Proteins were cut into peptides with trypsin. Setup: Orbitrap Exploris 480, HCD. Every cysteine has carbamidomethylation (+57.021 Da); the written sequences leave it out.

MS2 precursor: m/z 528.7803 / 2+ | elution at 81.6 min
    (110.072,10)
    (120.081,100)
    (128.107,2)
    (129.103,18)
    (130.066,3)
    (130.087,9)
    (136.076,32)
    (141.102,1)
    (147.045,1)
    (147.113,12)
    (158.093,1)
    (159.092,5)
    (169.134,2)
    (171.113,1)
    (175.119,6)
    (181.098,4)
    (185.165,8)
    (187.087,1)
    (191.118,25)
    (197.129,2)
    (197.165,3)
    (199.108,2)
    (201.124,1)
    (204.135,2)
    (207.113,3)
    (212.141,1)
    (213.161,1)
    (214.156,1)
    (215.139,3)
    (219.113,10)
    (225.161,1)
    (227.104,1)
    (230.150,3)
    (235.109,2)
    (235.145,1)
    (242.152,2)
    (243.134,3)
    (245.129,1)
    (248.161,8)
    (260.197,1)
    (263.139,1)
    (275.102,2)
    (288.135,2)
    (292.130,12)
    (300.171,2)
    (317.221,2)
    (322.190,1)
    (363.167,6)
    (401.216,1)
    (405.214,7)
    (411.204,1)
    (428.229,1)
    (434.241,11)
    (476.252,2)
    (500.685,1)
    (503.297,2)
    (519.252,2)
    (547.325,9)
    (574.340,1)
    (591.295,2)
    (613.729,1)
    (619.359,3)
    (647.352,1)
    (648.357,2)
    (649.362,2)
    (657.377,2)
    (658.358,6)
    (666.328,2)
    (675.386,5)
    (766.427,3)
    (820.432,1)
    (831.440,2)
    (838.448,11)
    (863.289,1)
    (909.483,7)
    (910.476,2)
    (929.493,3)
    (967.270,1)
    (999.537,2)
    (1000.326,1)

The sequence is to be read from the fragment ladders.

The uncharged mass of the precursor at m/z 528.7803 (2+) is 1055.546 Da.

Starting from water plus a proton (19.018), the y series reads from the C-terminus:
y1 147.113: +128.095 = K
y2 248.161: +101.048 = T
y3 434.241: +186.080 = W
y4 547.325: +113.084 = L/I
y5 675.386: +128.061 = Q
y6 838.448: +163.062 = Y
y7 909.483: +71.035 = A
Remaining mass between the last y ion and MH+: 147.07 = F

Match: FAYQLWTK, calculated mass 1055.544 Da. Caveat: nothing in these steps tells L from I.

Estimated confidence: 99%
Annotation: y1 147.11 | y2 248.16 | y3 434.24 | y4 547.33 | y5 675.39 | y6 838.45 | y7 909.48 | b2 219.11 | y1-H2O 129.10 | y1-NH3 130.09 | y2-H2O 230.15 | y5-H2O 657.38 | y5-NH3 658.36 | y6-H2O 820.43 | a2 191.12 | internal AY-CO 207.11 | internal QL-CO 214.16 | internal AY 235.11 | internal QL 242.15 | internal WT 288.14 | internal YQ 292.13 | internal LW 300.17 | internal AYQ 363.17 | internal LWT 401.22 | internal YQL 405.21 | internal QLW 428.23 | internal AYQL 476.25 | internal YQLW 591.30 | imm. F 120.08 | imm. Y 136.08 | imm. W 159.09